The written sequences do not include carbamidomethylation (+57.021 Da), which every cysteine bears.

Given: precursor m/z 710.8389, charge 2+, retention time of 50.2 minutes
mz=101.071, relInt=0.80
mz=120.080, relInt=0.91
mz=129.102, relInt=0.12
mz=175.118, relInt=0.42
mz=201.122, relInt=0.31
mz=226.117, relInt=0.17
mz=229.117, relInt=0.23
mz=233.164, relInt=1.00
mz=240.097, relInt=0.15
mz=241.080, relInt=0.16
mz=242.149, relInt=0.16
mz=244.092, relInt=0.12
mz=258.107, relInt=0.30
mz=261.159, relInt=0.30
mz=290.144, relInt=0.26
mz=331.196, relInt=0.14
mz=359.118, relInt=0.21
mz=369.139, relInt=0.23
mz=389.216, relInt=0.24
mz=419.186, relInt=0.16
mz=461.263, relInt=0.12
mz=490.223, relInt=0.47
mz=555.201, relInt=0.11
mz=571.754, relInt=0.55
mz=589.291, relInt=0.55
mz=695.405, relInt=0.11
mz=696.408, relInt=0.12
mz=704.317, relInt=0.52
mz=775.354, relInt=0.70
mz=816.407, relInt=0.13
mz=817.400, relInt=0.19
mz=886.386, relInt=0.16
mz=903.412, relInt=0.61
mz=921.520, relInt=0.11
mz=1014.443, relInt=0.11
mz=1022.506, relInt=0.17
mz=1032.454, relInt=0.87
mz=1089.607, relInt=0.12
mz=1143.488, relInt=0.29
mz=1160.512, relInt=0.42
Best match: FLQEQADVAEDR
Confidence: 99%
Modified residues: none
Precursor mass error: +0.2 ppm
Explained intensity: 78%
Cleavages seen: 10 of 11
Species: Sparus aurata
Observed mass: 1419.663 Da
Residues the ladder does not order: F1-L2
Assigned peaks:
- a2, 233.164
- immonium F, 120.080
- y9, 1032.454
- immonium Q, 101.071
- y7, 775.354
- y8, 903.412
- y5, 589.291
- y10-18(2+), 571.754
- y6, 704.317
- y4, 490.223
- y1, 175.118
- y10, 1160.512
- QE internal, 258.107
- b2, 261.159
- y10-17, 1143.488
- y2, 290.144
- b3, 389.216
- y8-17, 886.386
- y3, 419.186
- LQ internal, 242.149
- QE-18 internal, 240.097
- y9-18, 1014.443

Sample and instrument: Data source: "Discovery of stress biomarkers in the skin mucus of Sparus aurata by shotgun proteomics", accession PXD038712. Source organism: Sparus aurata. The digest was prepared with trypsin. Analysis was carried out on Q Exactive.